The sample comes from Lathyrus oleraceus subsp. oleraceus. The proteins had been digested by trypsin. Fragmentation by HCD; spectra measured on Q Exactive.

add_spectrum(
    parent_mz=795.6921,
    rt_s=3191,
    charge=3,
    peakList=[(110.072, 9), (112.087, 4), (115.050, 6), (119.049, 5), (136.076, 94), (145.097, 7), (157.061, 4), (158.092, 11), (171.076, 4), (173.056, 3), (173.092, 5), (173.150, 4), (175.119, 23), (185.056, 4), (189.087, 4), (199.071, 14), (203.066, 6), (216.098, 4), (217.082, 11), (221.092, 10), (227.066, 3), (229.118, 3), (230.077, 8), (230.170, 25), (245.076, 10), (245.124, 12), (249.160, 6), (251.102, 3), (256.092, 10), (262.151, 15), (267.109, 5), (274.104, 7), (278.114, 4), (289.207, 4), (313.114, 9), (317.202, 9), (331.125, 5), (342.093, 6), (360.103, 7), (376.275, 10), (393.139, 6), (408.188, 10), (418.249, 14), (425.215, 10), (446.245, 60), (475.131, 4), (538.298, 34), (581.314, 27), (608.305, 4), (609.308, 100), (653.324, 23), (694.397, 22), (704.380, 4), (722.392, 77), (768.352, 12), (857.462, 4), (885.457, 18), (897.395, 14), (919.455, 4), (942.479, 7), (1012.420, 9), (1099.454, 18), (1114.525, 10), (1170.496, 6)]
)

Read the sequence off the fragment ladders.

The precursor, m/z 795.6921 with charge state 3+, has neutral mass 2384.054 Da.

Start at 19.018 (water plus a proton) and follow the y series from the C-terminus:
y1 175.119: +156.101 = R
y2 262.151: +87.032 = S
y3 425.215: +163.064 = Y
y4 538.298: +113.083 = L/I
y5 653.324: +115.026 = D
y6 768.352: +115.028 = D
y7 897.395: +129.043 = E
y8 1012.420: +115.025 = D
y9 1099.454: +87.034 = S
y10 1170.496: +71.042 = A
From the final y ion to the whole peptide (MH+): 1214.57 = residues left unassigned

b ions, from the N-terminus, starting at a proton (1.007):
b1 317.202: +316.195 = S with the terminal +229.16
b2 446.245: +129.043 = E
b3 609.308: +163.063 = Y
b4 722.392: +113.084 = L/I
b5 885.457: +163.065 = Y
b6 942.479: +57.022 = G
b8 1114.525: +172.046 = perhaps D + G (order unknown)

b 1114.525 plus y 1170.496 differs from the neutral mass plus two protons by 101.05 = T

Partial sequence: (tmt)-SEYLYG<172.046>TASDEDDLYSR. Any L could be I.

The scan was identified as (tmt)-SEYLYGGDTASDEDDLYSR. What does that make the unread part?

GD weighs 172.048, for the gap of 172.046.
Calculated mass 2384.049 Da; observed 2384.054 Da.

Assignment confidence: very strong
Peak identities:
175.119,y1
262.151,y2
425.215,y3
538.298,y4
653.324,y5
768.352,y6
897.395,y7
1012.420,y8
1099.454,y9
1170.496,y10
317.202,b1
446.245,b2
609.308,b3
722.392,b4
885.457,b5
942.479,b6
1114.525,b8
158.092,y1-NH3
245.124,y2-NH3
408.188,y3-NH3
704.380,b4-H2O
289.207,a1
418.249,a2
581.314,a3
694.397,a4
857.462,a5
115.050,int(GG)
145.097,int(TA-CO)
173.056,int(GD)
173.092,int(TA)
185.056,int(SD-H2O)
189.087,int(DT-CO)
199.071,int(DT-H2O)
203.066,int(SD)
217.082,int(DT)
221.092,int(YG)
227.066,int(DE-H2O)
229.118,int(DL)
230.077,int(GGD)
245.076,int(DE)
251.102,int(YS)
256.092,int(GDT-H2O)
274.104,int(GDT)
278.114,int(YGG)
331.125,int(GGDT)
342.093,int(DED-H2O)
360.103,int(DED)
393.139,int(YGGD)
475.131,int(DEDD)
112.087,imm R-NH3
136.076,imm Y
230.170,cleaved tag